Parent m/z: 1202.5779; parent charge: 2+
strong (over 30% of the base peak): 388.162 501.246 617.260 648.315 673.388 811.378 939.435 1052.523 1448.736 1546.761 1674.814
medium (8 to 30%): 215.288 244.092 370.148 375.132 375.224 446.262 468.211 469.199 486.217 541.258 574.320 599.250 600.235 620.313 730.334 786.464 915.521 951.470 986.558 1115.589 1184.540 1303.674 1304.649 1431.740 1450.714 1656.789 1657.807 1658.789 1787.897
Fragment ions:
375.224: y_3 +VEK
446.262: y_4 +A
574.320: y_5 +Q
673.388: y_6 +V
786.464: y_7 +I
915.521: y_8 +E
986.558: y_9 +A
1115.589: y_10 +E
1303.674: y_12 +TS
1431.740: y_13 +Q
1546.761: y_14 +D
1674.814: y_15 +Q
1787.897: y_16 +I
486.217: b_4
617.260: b_5 +M
730.334: b_6 +I
1656.789: y_15-H2O
1657.807: y_15-NH3
951.470: y_17-NH3(2+)
468.211: b_4-H2O
469.199: b_4-NH3
599.250: b_5-H2O
600.235: b_5-NH3
1184.540: b_10-H2O
244.092: int. EN
375.132: int. ENM
Match: EIENMIQDQTSEAEIVQAVEK
Match confidence: 99%
Modifications: none | Chemical formula: C100H166N26O40S | Matched intensity: 50% | Cleavages seen: 14 of 20 | Protein match: Prosaposin (psap, E7FCT1) | Species: Danio rerio | Order taken from the database: E1-N4, T10-S11, V19-K21

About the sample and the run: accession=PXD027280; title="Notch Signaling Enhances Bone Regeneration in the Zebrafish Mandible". The origin of the sample is Danio rerio. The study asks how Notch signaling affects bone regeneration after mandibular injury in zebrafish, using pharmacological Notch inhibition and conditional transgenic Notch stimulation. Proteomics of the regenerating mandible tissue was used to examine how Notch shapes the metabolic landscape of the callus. The protease here was trypsin. The data come from Q Exactive HF. Fragments with a clear isotope pattern were recalculated as singly charged ions.